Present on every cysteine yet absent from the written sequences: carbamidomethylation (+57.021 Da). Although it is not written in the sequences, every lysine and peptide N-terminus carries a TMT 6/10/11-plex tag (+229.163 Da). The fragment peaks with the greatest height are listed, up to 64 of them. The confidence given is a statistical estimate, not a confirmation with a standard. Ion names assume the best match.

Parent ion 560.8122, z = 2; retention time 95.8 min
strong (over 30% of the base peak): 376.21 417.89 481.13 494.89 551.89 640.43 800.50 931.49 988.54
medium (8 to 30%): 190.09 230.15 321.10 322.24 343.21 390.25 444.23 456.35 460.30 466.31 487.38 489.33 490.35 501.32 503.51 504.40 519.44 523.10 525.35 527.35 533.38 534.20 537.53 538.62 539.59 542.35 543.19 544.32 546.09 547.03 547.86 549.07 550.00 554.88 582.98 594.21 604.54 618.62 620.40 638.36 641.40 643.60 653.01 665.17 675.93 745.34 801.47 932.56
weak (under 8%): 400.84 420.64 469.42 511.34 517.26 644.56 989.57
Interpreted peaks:
190.09,y2
321.10,y3
481.13,y4
594.21,y5
665.17,y6
343.21,b1
456.35,b2
527.35,b3
640.43,b4
800.50,b5
931.49,b6
988.54,b7
551.89,parent-H2O++
641.40,b4 13C
801.47,b5 13C
932.56,b6 13C
989.57,b7 13C
Top hit: ILALCMGN [0.99]
Chemical formula: C45[13C]4H86N11[15N]O13S2; Monoisotopic mass: 1119.5983 Da; Matched intensity: 41%; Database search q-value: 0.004; Residues the ladder does not order: none

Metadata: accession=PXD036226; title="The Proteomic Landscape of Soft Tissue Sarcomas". The analysed material came from Homo sapiens. The sample: material: formalin-fixed paraffin-embedded tumour tissue; clinical group: soft tissue sarcoma; mixed: 10 sarcoma patient samples plus pooled reference; fraction: high-pH fraction 04. Protease for the digest: trypsin. Tandem mass spectra were obtained on Orbitrap Fusion Lumos by means of CID fragmentation. Low-resolution MS/MS; allow 0.5 m/z on fragment masses.